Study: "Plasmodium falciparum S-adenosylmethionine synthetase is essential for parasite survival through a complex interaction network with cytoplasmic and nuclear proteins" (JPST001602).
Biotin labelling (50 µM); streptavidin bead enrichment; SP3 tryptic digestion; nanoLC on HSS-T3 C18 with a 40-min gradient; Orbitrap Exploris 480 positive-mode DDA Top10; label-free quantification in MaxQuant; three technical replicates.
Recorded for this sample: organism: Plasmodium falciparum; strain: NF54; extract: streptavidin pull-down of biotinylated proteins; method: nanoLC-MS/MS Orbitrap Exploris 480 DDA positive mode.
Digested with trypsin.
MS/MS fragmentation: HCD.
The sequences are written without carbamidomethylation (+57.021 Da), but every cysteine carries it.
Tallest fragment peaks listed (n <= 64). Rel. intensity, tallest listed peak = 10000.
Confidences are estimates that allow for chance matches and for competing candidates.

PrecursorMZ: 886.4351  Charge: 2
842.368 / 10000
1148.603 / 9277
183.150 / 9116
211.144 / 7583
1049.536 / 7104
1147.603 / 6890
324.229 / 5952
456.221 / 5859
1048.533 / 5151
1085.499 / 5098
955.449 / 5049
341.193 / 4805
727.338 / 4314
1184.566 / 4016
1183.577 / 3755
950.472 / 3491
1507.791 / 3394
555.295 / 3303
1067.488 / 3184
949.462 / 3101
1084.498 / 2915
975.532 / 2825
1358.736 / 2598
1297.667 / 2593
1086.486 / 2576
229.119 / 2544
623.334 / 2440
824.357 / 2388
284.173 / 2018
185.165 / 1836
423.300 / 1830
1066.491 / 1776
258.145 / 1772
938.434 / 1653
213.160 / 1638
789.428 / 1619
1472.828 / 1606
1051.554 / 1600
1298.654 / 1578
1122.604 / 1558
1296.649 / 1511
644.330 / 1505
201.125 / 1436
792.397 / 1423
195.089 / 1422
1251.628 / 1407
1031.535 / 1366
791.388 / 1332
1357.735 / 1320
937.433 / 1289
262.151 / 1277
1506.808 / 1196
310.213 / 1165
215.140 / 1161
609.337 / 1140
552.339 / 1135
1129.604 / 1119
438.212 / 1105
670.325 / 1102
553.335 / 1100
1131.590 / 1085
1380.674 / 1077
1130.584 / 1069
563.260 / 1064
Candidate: IDYEEFSVIIWDSR
Confidence: highly likely, 90%
Modified residues: none
Theoretical neutral mass: 1770.8465 Da
Matched intensity: 8%
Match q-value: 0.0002
Precursor neutral mass: 1770.856 Da
Residues whose order the peaks leave open: I1-D2, S7-V8, W11-D12, S13-R14
Peak labels:
842.368 / 10000 ?
1148.603 / 9277 ?
183.150 / 9116 ?
211.144 / 7583 ?
1049.536 / 7104 ?
1147.603 / 6890 ?
324.229 / 5952 ?
456.221 / 5859 ?
1048.533 / 5151 ?
1085.499 / 5098 ?
955.449 / 5049 ?
341.193 / 4805 ?
727.338 / 4314 ?
1184.566 / 4016 ?
1183.577 / 3755 ?
950.472 / 3491 ?
1507.791 / 3394 ?
555.295 / 3303 ?
1067.488 / 3184 ?
949.462 / 3101 ?
1084.498 / 2915 ?
975.532 / 2825 y_8
1358.736 / 2598 ?
1297.667 / 2593 ?
1086.486 / 2576 ?
229.119 / 2544 b_2
623.334 / 2440 ?
824.357 / 2388 ?
284.173 / 2018 ?
185.165 / 1836 ?
423.300 / 1830 ?
1066.491 / 1776 ?
258.145 / 1772 ?
938.434 / 1653 ?
213.160 / 1638 ?
789.428 / 1619 y_6
1472.828 / 1606 ?
1051.554 / 1600 ?
1298.654 / 1578 ?
1122.604 / 1558 y_9
1296.649 / 1511 ?
644.330 / 1505 ?
201.125 / 1436 a_2
792.397 / 1423 ?
195.089 / 1422 ?
1251.628 / 1407 y_10
1031.535 / 1366 ?
791.388 / 1332 ?
1357.735 / 1320 ?
937.433 / 1289 ?
262.151 / 1277 y_2
1506.808 / 1196 ?
310.213 / 1165 ?
215.140 / 1161 ?
609.337 / 1140 ?
552.339 / 1135 ?
1129.604 / 1119 ?
438.212 / 1105 ?
670.325 / 1102 ?
553.335 / 1100 ?
1131.590 / 1085 ?
1380.674 / 1077 y_11
1130.584 / 1069 ?
563.260 / 1064 y_4